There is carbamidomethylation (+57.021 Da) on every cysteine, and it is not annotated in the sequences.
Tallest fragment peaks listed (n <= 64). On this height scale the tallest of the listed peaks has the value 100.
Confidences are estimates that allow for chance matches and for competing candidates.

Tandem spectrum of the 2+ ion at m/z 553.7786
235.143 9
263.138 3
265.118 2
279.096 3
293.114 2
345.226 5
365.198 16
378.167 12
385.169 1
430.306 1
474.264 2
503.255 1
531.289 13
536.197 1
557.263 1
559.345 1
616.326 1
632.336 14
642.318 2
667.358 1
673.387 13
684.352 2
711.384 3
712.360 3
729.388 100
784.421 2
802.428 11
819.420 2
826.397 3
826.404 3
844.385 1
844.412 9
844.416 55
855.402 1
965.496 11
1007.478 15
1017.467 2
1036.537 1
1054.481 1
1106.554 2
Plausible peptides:
- VYDPTGEGIR (confident)
Monoisotopic mass: 1105.5404 Da; Matched intensity: 78%; Protein: Poly(A) polymerase/tRNA-nucleotidyltransferase (CCNA_00413, A0A0H3C6S6)
Peak identities:
235.14	a2
263.14	b2
279.10	int. YD
345.23	y3
365.20	y7(2+)
378.17	b3
385.17	int. PTGE
474.26	y4
531.29	y5
632.34	y6
711.38	y7-H2O
712.36	y7-NH3
729.39	y7
826.40	y8-H2O
844.42	y8
1007.48	y9
1106.55	prec

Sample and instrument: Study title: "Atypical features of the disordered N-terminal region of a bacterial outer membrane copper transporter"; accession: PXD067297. Organism of origin: Caulobacter vibrioides NA1000. Sample conditions: strain: NA1000; medium: PYE. Digestion enzyme: trypsin. The experiment used timsTOF Pro as its mass spectrometer.